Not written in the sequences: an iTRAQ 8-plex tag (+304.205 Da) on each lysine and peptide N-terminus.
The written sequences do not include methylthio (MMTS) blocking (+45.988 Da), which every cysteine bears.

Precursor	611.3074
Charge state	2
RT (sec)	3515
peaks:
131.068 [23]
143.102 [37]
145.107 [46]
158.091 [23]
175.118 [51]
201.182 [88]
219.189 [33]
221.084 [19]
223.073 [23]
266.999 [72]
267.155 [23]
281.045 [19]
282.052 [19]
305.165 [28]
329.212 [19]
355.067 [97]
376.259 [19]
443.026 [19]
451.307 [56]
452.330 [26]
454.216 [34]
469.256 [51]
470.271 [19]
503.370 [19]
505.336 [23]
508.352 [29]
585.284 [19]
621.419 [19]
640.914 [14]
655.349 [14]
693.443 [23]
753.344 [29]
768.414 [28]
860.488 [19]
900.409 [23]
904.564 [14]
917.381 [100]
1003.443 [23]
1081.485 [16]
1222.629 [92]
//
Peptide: CALDFFR
ID confidence: 90%
Mods: only the fixed ones
Elemental formula: C48[13C]7H84N13[15N]O13S2
Theoretical neutral mass: 1220.5989 Da
Precursor error: +1.1 ppm
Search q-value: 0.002
Source protein: NADH dehydrogenase [ubiquinone] 1 alpha subcomplex subunit 8 (NDUFA8, P51970)
Taxon: Homo sapiens
Measured neutral mass: 1220.600 Da
Order not shown by the fragments: A2-D4
Assigned peaks: 175.118 = y1, 469.256 = y3, 768.414 = y6, 454.216 = b1, 753.344 = b4, 900.409 = b5, 158.091 = y1-NH3, 305.165 = y2-NH3

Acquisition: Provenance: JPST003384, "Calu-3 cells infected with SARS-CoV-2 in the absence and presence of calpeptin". Sample source (organism): Homo sapiens. Experimental condition: strain: Calu-3; material: cells. The peptides come from proteins digested with trypsin. The instrument in this experiment was TripleTOF 5600.